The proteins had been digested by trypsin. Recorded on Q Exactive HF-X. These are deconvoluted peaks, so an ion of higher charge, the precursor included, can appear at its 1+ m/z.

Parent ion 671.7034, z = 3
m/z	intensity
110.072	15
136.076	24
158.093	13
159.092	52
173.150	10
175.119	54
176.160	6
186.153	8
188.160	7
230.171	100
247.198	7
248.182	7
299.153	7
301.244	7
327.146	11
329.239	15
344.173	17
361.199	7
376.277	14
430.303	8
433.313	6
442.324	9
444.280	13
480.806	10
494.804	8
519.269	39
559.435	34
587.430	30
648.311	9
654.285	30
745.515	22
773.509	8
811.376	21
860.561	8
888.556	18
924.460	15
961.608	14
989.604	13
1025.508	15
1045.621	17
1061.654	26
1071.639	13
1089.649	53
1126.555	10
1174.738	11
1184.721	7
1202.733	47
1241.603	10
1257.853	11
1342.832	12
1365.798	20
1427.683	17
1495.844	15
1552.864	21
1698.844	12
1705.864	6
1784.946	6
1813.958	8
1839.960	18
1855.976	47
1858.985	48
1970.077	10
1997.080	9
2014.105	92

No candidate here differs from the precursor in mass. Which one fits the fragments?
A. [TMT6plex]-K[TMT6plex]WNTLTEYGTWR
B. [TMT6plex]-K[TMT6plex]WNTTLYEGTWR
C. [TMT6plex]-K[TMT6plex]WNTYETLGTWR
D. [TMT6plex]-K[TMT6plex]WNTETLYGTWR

Choose B, [TMT6plex]-K[TMT6plex]WNTTLYEGTWR. b and y ions that find a matching peak: 11 for A, 15 for B, 9 for C and 9 for D.

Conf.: 0.99
Annotated peaks:
- immonium Y, 136.076
- y1-NH3, 158.093
- immonium W, 159.092
- y1, 175.119
- intact tag, 230.171
- y2-NH3, 344.173
- y2, 361.199
- b3++, 444.280
- b4++, 494.804
- y4, 519.269
- a1, 559.435
- b1, 587.430
- y5, 648.311
- a2, 745.515
- b2, 773.509
- y6, 811.376
- y7, 924.460
- y8, 1025.508
- a5, 1061.654
- b5-H2O, 1071.639
- b5, 1089.649
- y9, 1126.555
- a6, 1174.738
- b6-H2O, 1184.721
- b6, 1202.733
- b7, 1365.798